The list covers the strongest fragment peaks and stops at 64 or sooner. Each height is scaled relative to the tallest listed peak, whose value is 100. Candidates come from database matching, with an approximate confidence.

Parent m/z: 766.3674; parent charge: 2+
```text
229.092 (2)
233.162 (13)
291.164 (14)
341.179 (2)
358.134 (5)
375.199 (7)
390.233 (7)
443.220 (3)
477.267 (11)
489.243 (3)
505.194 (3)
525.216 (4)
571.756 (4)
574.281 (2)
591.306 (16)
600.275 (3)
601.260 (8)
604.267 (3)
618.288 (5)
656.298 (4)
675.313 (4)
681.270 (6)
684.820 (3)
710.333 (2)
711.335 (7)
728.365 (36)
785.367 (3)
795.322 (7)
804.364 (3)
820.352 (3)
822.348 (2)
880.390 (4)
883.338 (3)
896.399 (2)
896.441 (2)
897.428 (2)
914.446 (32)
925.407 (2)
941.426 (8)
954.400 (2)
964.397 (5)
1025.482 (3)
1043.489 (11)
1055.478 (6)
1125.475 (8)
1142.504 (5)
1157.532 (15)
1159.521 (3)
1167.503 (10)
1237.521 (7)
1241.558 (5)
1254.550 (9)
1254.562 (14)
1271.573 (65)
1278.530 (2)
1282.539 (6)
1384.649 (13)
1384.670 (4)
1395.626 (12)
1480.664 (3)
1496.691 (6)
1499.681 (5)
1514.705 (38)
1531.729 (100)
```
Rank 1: FINNEWHNSVSGK
How sure: 99%
Modified residues: none
Molecular formula: C68H98N20O21
Monoisotopic mass: 1530.7215 Da
Error: -0.8 ppm
Bonds covered: 10 of 12
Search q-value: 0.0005
Protein: Aldehyde dehydrogenase 1A1 (Aldh1a1, P24549)
Protein positions: 24-36
Precursor neutral mass: 1530.720 Da
Termini: one end was not made by the enzyme
Order taken from the database: S11-K13
Matched peaks: internal NN at 229.092 | a2 at 233.162 | y3 at 291.164 | internal NNE at 358.134 | b3 at 375.199 | y4 at 390.233 | y5 at 477.267 | b4 at 489.243 | internal WHNS at 525.216 | b9²⁺ at 571.756 | y6-NH3 at 574.281 | y6 at 591.306 | b5-H2O at 600.275 | b5-NH3 at 601.260 | b5 at 618.288 | b11-NH3²⁺ at 656.298 | y7-NH3 at 711.335 | y7 at 728.365 | b6 at 804.364 | y8-H2O at 896.441 | y8-NH3 at 897.428 | y8 at 914.446 | b7 at 941.426 | y9-H2O at 1025.482 | y9 at 1043.489 | b8 at 1055.478 | b9-NH3 at 1125.475 | b9 at 1142.504 | y10 at 1157.532 | b10 at 1241.558 | y11-NH3 at 1254.550 | y11 at 1271.573 | y12 at 1384.670 | p at 1531.729

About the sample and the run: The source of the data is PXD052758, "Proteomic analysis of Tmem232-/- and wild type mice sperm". This sample is of Mus musculus origin. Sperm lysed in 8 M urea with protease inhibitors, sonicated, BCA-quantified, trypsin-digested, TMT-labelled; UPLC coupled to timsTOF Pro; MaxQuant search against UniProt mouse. Conditions of this sample: material: sperm from caudal epididymis; time: 8 weeks old; multiplexed genotypes: Tmem232 knockout and wild type. Protease: trypsin. These spectra were measured on timsTOF Pro. Charge deconvolution was applied to those fragments whose charge was readable.